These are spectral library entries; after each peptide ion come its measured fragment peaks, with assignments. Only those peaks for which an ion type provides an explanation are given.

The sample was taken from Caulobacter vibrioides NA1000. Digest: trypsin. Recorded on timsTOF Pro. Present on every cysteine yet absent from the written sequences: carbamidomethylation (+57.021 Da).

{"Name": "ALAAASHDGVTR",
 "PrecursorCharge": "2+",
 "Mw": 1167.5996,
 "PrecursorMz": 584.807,
 "m_z": [1168.603, 771.371, 913.446, 842.413, 984.480, 684.337, 1097.567, 432.254, 667.320, 914.455, 547.274],
 "I": [100, 24, 21, 17, 12, 11, 8, 5, 5, 4, 4],
 "ion": ["p", "y7", "y9", "y8", "y10", "y6", "y11", "y4", "y6-17", "y9 iso1", "y5"]}
P(correct): 99%

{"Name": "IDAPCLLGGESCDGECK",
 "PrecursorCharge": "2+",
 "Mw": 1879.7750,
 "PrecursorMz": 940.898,
 "m_z": [1880.788, 1581.637, 783.409, 1652.666, 1098.374, 855.292, 493.214, 932.382, 307.141, 670.325, 768.264, 371.177, 557.236],
 "I": [100, 29, 13, 12, 11, 8, 6, 5, 5, 3, 2, 2, 2],
 "ion": ["p", "y14", "b7", "y15", "y10", "y7", "y4", "p-17^2", "y2", "b6", "y6", "int PCL", "b5"]}
P(correct): 99%

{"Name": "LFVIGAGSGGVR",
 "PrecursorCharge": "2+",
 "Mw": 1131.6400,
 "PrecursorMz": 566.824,
 "m_z": [660.342, 773.425, 872.488, 360.223, 532.283, 261.157, 603.318, 233.163, 475.259, 510.281, 1019.563, 515.265],
 "I": [100, 87, 27, 26, 21, 17, 12, 10, 6, 4, 4, 2],
 "ion": ["y8", "y9", "y10", "b3", "y6", "b2", "y7", "a2", "y5", "y11^2", "y11", "y6-17"]}
P(correct): 99%

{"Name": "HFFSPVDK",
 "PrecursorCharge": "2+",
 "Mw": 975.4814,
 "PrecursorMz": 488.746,
 "m_z": [675.341, 692.363, 519.235, 480.229, 839.432, 830.380, 458.257, 501.223, 545.294, 674.351, 715.356, 432.204, 257.138],
 "I": [100, 16, 10, 9, 4, 4, 4, 3, 3, 3, 3, 3, 3],
 "ion": ["y6-17", "y6", "b4", "p-17^2", "y7", "b7", "y4", "b4-18", "y5", "y6-18", "b6", "b3", "a2"]}
P(correct): 99%

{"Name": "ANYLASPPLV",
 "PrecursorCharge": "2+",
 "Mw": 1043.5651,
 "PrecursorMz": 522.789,
 "m_z": [425.276, 602.295, 603.282, 927.502, 308.197, 512.309, 620.304, 533.274, 328.220, 462.233, 349.151],
 "I": [100, 27, 20, 18, 14, 13, 13, 12, 10, 9, 8],
 "ion": ["y4", "b6-18", "b6-17", "b9", "int PPL", "y5", "b6", "b5", "y3", "b4", "b3"]}
P(correct): 99%